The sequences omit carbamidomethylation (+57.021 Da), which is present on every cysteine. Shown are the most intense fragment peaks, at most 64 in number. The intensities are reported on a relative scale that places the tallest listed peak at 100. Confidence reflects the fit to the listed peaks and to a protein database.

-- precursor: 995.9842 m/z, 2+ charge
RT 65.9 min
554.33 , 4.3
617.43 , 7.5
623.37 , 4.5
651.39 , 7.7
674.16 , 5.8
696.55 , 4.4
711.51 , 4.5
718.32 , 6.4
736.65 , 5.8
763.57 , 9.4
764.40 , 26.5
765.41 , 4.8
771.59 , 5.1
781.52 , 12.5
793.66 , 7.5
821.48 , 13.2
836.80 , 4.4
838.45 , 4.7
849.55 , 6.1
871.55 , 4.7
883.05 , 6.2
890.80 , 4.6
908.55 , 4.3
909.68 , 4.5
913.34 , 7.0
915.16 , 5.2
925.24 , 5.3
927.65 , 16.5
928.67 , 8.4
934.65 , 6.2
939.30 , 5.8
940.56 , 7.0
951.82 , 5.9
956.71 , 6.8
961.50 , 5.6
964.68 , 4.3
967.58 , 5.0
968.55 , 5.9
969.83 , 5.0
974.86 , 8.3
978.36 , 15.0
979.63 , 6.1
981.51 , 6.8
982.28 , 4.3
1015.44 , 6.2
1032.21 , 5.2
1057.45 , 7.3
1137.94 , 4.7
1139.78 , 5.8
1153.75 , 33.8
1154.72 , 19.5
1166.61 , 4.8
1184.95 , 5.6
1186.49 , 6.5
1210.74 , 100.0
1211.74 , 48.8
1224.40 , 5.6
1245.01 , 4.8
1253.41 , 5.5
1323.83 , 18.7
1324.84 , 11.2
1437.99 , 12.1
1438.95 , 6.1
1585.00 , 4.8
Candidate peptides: {"GFSDFNLGPEPEFFLFK": "firm, 99%"}
Elemental formula: C98H131N19O26
Calculated monoisotopic mass: 1989.9513 Da
Precursor error: +1.3 ppm
Share of listed intensity explained: 59%
Cleavages seen: 6 of 16
Protein match: Glutamine synthetase (glnA, P12425)
Residues: 123-139
Protein's organism: Bacillus subtilis
Precursor neutral mass: 1989.954 Da
Order taken from the database: F2-F5, P9-E10, P11-K17
Peak assignments: 927.65 is y7, 1153.75 is y9, 1210.74 is y10, 1323.83 is y11, 1437.99 is y12, 967.58 is y16^2, 554.33 is b5, 781.52 is b7, 838.45 is b8, 909.68 is y7-H2O, 651.39 is b6-NH3, 763.57 is b7-H2O, 764.40 is b7-NH3, 821.48 is b8-NH3, 765.41 is b7-NH3+i, 928.67 is y7+i, 1154.72 is y9+i, 1211.74 is y10+i, 1324.84 is y11+i, 1438.95 is y12+i

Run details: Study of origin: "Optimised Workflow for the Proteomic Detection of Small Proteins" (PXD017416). Sample from Bacillus subtilis subsp. subtilis str. 168. Experimental condition: strain: 168 trp+; material: cells (intracellular proteins); extract: Lys-C digest; method: LTQ Orbitrap Elite, CID. Precursors were fragmented using CID. The fragment scans are low resolution (about ±0.5 m/z).